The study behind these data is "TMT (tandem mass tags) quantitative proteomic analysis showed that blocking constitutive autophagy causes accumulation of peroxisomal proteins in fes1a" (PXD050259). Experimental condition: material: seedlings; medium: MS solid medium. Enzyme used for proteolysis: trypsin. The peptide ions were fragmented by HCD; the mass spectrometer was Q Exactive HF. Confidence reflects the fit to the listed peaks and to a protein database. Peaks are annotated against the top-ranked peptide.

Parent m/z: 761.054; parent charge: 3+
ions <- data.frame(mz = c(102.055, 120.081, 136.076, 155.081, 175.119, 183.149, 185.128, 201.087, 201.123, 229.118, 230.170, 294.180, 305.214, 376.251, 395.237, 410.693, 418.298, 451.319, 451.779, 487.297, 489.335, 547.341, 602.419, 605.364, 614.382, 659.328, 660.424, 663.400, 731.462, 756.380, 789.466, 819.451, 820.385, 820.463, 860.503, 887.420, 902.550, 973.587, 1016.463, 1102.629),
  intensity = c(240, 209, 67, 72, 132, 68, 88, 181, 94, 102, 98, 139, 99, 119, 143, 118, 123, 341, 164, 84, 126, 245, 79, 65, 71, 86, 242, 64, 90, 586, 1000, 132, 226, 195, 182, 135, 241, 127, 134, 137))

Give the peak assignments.
102.06  immonium E
175.12  y1
305.21  whole tag
410.69  y7^2
418.30  b1
547.34  b2
659.33  y6-64
660.42  b3
756.38  y7-64
789.47  b4
820.39  y7
887.42  y8-64
902.55  b5
973.59  b6
1016.46  y9-64
1102.63  b7

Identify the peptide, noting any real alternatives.
[+304.2071]-LELELAEVEMPGLM[+15.9949]AC[+57.0215]R
P(correct): 98%
Lower-ranked matches: -

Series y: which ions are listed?
y1 and y7.

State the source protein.
Adenosylhomocysteinase 1 (SAHH1, O23255), residues 27 to 43 (not unique: other genes encoding it, 2).

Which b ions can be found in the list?
b1, b2, b3, b4, b5, b6 and b7.

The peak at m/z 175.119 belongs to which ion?
The signal at m/z 175.119 is annotated y1: the last residue (R), charge 1+.